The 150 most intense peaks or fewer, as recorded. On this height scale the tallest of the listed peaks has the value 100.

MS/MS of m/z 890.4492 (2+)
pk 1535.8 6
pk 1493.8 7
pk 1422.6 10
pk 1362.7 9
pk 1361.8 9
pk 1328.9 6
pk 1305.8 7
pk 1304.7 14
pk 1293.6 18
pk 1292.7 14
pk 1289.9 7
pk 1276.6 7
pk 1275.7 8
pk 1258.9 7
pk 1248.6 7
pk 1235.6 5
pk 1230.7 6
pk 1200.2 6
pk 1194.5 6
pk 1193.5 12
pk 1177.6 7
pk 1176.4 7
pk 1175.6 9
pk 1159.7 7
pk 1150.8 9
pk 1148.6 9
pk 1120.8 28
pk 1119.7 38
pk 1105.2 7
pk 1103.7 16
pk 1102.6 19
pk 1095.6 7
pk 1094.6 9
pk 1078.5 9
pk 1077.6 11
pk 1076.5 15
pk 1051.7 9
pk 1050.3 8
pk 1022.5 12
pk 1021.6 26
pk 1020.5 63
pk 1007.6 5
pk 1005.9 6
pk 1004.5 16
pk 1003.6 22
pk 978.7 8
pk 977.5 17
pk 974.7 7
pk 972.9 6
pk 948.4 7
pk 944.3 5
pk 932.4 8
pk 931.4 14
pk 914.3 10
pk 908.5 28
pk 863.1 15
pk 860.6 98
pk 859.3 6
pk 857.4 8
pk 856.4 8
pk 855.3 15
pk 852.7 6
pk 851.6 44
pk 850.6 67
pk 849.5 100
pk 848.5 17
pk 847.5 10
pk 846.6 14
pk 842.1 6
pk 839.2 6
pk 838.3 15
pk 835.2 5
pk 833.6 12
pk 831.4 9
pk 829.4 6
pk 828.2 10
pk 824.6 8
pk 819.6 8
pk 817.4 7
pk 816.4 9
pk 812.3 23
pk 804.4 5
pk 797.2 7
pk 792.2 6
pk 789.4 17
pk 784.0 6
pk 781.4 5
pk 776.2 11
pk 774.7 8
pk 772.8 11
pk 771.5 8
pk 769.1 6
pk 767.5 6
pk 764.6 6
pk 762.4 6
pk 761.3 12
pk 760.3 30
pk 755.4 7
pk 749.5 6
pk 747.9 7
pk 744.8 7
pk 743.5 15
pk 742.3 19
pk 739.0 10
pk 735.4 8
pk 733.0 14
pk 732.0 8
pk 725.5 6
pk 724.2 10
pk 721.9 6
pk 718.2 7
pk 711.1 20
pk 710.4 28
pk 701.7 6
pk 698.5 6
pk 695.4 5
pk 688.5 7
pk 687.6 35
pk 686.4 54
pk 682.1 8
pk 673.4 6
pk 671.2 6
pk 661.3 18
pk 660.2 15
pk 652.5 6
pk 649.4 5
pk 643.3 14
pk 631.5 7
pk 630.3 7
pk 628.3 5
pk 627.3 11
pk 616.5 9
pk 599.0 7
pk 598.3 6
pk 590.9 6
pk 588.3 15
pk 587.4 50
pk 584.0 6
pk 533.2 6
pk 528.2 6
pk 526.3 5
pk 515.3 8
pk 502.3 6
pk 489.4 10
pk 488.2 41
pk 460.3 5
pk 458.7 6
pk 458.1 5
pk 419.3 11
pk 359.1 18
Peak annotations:
359.1  y3
488.2  y4
587.4  y5
686.4  y6
849.5  y7
1020.5  y8
1119.7  y9
1304.7  y11
1361.8  y12
789.4  y14 2+
419.3  b4
533.2  b6
661.3  b7
760.3  b8
931.4  b9
1094.6  b10
1193.5  b11
1292.7  b12
1003.6  y8-NH3
1102.6  y9-NH3
1230.7  y10-NH3
458.1  b5-H2O
643.3  b7-H2O
742.3  b8-H2O
914.3  b9-NH3
1076.5  b10-H2O
1175.6  b11-H2O
588.3  y5 isotope
761.3  b8 isotope
850.6  y7 isotope
932.4  b9 isotope
1004.5  y8-NH3 isotope
1021.6  y8 isotope
1077.6  b10-H2O isotope
1095.6  b10 isotope
1103.7  y9-NH3 isotope
1120.8  y9 isotope
1176.4  b11-H2O isotope
1194.5  b11 isotope
1305.8  y11 isotope
1362.7  y12 isotope
Sequence: DSDTGGQVK[+43.0058]YVVELAR [0.90]
Formula: C75H122N22O28
Monoisotopic mass: 1778.8799 Da
Bonds covered: 11 of 15
Observed mass: 1778.884 Da
Order not shown by the fragments: D1-S2, D3-T4, L14-R16

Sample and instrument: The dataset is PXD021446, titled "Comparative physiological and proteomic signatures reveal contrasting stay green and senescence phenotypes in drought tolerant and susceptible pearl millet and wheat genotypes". Species in the dataset: Triticum aestivum and [Pennisetum] glaucum subsp. monodii. Sample details: extract: total protein, SDS-PAGE pre-fractionated, in-gel tryptic digest. For digestion, trypsin was used. MS2 spectra: CID, acquired on LTQ Orbitrap Elite. Low-resolution MS/MS; allow 0.5 m/z on fragment masses.